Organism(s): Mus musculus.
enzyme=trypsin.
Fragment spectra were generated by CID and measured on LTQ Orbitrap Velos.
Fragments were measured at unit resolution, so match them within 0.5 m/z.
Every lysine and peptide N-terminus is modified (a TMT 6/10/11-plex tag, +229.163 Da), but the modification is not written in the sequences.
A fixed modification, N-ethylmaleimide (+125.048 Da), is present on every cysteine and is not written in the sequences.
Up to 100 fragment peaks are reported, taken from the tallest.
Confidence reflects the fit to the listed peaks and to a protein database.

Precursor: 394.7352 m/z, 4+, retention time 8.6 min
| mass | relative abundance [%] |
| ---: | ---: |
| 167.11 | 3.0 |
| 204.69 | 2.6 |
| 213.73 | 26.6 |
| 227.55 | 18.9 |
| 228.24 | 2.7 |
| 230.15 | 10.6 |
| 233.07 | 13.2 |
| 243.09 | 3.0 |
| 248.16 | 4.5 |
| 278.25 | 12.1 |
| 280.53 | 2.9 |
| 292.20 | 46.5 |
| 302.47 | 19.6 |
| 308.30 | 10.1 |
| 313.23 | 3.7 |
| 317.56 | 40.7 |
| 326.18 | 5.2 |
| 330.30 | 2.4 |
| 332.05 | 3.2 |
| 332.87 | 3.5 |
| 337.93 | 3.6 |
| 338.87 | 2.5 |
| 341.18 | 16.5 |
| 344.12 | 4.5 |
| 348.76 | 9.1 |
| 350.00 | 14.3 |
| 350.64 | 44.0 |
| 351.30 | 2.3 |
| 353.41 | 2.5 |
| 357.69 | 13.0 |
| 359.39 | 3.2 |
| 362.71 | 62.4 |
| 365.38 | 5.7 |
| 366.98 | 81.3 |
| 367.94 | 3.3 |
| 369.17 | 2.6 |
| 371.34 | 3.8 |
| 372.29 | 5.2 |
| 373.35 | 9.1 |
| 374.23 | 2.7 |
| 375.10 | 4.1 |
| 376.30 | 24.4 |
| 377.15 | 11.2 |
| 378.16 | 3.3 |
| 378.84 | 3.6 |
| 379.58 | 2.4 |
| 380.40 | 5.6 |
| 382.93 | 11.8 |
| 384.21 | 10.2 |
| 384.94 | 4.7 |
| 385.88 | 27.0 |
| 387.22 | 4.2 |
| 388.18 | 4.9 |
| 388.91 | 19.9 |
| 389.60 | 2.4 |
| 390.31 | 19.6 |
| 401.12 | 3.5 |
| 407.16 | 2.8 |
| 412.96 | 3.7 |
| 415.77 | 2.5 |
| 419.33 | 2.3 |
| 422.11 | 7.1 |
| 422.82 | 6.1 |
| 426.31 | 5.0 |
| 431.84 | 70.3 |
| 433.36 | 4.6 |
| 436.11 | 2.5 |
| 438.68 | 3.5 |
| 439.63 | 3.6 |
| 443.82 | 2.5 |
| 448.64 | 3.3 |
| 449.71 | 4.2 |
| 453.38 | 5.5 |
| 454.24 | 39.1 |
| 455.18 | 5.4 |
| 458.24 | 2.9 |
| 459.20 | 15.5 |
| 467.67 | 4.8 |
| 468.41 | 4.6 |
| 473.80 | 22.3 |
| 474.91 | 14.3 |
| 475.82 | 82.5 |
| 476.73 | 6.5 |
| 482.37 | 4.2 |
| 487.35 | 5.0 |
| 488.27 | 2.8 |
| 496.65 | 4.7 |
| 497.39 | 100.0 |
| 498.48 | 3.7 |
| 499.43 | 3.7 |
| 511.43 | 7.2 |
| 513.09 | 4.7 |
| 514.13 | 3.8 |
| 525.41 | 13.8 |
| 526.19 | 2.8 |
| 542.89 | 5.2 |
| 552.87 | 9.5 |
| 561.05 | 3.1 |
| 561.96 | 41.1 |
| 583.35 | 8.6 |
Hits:
#1 SHEMEKK 98%
PTMs: only the fixed ones
Molecular formula: C60[13C]12H121N14[15N]3O19S
Theoretical neutral mass: 1574.9059 Da
Backbone bonds with an ion: 4 of 6
Protein match: Microtubule-associated tumor suppressor 1 homolog (Mtus1, Q5HZI1)
Position in protein: 1016-1022
Taxon: Mus musculus
Measured neutral mass: 1574.912 Da
Order not shown by the fragments: S1-H2, E5-K6
Labelled peaks: {"y4++": 497.39, "y3++": 431.84, "b3++": 292.20, "y5++": 561.96, "b2+": 454.24, "y1+": 376.30, "precursor-H2O++++": 390.31, "b4++": 357.69, "b3+": 583.35, "b2+ iso1": 455.18}